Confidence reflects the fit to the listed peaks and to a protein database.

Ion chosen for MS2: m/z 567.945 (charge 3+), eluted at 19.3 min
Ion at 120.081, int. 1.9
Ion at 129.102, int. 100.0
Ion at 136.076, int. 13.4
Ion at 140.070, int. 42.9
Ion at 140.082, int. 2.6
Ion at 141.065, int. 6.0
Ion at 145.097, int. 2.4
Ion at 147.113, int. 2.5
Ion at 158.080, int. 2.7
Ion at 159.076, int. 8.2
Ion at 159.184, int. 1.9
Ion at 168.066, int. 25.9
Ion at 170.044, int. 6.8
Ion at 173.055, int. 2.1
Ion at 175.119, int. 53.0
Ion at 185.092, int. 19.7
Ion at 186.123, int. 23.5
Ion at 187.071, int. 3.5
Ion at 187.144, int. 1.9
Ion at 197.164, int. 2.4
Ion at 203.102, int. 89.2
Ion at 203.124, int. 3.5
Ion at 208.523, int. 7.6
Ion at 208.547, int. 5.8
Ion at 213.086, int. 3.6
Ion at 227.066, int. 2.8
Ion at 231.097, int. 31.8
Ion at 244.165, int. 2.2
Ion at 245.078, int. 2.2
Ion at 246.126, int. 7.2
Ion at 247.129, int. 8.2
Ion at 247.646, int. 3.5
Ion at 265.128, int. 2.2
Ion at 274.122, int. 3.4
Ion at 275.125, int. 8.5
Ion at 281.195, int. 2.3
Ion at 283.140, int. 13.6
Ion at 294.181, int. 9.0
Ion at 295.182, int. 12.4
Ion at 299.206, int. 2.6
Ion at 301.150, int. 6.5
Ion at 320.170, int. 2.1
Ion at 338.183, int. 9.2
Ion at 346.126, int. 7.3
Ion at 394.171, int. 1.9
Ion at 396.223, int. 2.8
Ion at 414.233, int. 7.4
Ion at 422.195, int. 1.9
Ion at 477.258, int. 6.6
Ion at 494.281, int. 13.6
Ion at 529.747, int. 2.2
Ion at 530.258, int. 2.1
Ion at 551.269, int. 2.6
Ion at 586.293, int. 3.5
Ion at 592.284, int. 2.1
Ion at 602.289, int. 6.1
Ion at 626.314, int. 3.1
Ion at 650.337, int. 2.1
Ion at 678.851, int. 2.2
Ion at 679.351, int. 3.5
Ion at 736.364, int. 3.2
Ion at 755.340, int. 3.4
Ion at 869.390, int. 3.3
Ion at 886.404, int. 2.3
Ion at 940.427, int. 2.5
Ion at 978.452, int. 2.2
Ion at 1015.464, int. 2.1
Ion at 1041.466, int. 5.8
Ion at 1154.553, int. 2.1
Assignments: 175.12 [y1], 494.28 [y3], 247.65 [y3^2], 886.40 [y6], 529.75 [y8^2], 586.29 [y9^2], 650.34 [y10^2], 678.85 [y11^2], 736.36 [y12^2], 231.10 [b2], 346.13 [b3], 477.26 [y3-NH3], 592.28 [y4-NH3], 755.34 [y5-NH3], 869.39 [y6-NH3], 940.43 [y7-NH3], 1041.47 [y8-NH3], 1154.55 [y9-NH3], 213.09 [b2-H2O], 626.31 [b6-H2O], 203.10 [a2], 299.21 [int(GKL)], 301.15 [int(DGK)], 414.23 [int(DGKL)], 136.08 [Imm-Y], 679.35 [y11^2 iso1]
Likeliest peptide: TEDGKLTANYDYRR
Confidence in the match: high
Next best: none close
Modified residues: none
Molecular formula: C72H112N22O26
Theoretical neutral mass: 1700.8118 Da
Intensity explained: 42%
Bond coverage: 8 of 13
Order taken from the database: T1-E2, T7-A8, N9-D11, Y12-R13

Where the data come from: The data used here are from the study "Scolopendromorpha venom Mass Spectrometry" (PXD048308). The protein sample was treated with trypsin for digestion. The instrument was Q Exactive HF.